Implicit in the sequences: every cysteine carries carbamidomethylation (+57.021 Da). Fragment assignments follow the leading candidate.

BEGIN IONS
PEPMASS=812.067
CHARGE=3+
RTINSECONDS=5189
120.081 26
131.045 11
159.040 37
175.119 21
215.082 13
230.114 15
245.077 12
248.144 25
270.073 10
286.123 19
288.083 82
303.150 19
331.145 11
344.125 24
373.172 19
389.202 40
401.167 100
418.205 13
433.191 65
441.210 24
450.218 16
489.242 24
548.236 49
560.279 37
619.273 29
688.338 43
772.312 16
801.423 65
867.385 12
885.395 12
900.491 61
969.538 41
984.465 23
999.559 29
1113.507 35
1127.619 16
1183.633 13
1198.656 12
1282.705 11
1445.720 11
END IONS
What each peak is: 175.119 is y1 +R, 418.205 is y3 +NE, 489.242 is y4 +A, 560.279 is y5 +A, 688.338 is y6 +Q, 801.423 is y7 +L, 900.491 is y8 +V, 999.559 is y9 +V, 1127.619 is y10 +Q, 1198.656 is y11 +A, 1445.720 is y13 +SC, 159.040 is b1 +(+43.01)-D, 288.083 is b2 +E, 401.167 is b3 +L, 548.236 is b4 +F, 619.273 is b5 +A, 270.073 is b2-H2O, 131.045 is a1, 373.172 is a3, 120.081 is F immonium
Peptide call: (+43.01)-DELFALEQSCAQVVLQAANER (99%)
Modified residues: carbamylation on the N-terminus | Chemical formula: C102H164N30O37S | Calculated mass: 2433.1594 Da | Intensity explained: 61% | Bond coverage: 16 of 20 | Observed mass: 2433.179 Da | Residues the ladder does not order: L6-Q8, S9-C10, N19-E20

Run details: Sample from Homo sapiens. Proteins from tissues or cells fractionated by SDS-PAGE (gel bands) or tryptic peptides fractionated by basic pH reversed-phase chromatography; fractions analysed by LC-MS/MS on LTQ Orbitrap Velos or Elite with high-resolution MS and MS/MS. The sample: clinical group: histologically normal; time: fetal; material: brain; extract: basic reversed-phase peptide fractionation; method: basic reversed-phase fractionation, LTQ Orbitrap Elite; fraction: 09. Peptides were generated by digestion with trypsin. Acquired with HCD fragmentation.